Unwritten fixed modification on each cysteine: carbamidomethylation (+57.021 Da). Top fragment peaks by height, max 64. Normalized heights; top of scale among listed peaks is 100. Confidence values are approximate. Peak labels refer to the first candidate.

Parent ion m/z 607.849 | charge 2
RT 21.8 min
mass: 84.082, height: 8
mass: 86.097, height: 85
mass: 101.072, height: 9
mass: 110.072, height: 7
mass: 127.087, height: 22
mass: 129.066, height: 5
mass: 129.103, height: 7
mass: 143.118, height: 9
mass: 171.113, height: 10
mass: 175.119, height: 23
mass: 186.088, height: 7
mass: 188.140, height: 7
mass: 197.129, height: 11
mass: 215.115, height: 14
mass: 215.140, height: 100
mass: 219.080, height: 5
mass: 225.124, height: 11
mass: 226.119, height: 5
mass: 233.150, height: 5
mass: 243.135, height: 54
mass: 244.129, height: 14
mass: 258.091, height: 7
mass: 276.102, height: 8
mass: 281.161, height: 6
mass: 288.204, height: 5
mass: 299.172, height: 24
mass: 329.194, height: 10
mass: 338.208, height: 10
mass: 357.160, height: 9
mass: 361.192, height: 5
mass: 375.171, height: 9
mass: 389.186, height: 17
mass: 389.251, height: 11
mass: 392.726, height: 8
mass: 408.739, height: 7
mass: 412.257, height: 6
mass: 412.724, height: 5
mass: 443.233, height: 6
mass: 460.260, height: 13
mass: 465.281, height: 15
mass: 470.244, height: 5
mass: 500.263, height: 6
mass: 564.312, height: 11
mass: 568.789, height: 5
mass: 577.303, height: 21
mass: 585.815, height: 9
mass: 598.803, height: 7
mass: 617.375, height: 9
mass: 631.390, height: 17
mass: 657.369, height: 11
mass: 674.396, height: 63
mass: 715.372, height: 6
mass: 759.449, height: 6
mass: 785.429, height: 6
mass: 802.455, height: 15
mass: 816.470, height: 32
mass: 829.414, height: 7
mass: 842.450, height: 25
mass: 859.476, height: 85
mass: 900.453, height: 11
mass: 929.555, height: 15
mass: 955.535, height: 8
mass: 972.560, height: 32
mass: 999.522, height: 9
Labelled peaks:
immonium L/I 86.10
immonium Q 101.07
IG-CO internal 143.12
IG internal 171.11
y1 175.12
GQ internal 186.09
a2 215.14
b2-H2O 225.12
b2 243.14
y2 288.20
IGQ internal 299.17
b3-H2O 338.21
y3 389.25
y7-H2O 2+ 392.73
IIGQ internal 412.26
y5 617.38
y6-NH3 657.37
y6 674.40
y7-NH3 785.43
y7 802.46
y8-NH3 842.45
y8 859.48
y9-NH3 955.54
y9 972.56
Leading candidate: EIIGQGGK(+43.01)TIR
Probability: 90%
Matched intensity: 61% | Bond coverage: 8 of 10 | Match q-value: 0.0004 | Source protein: Polyribonucleotide nucleotidyltransferase (pnp, A0A0S4KMU0)

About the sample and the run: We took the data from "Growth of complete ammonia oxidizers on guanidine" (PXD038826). In terms of species, the sample is from Candidatus Nitrospira inopinata. Enzyme: trypsin. Instrument: Q Exactive HF; fragmentation: HCD.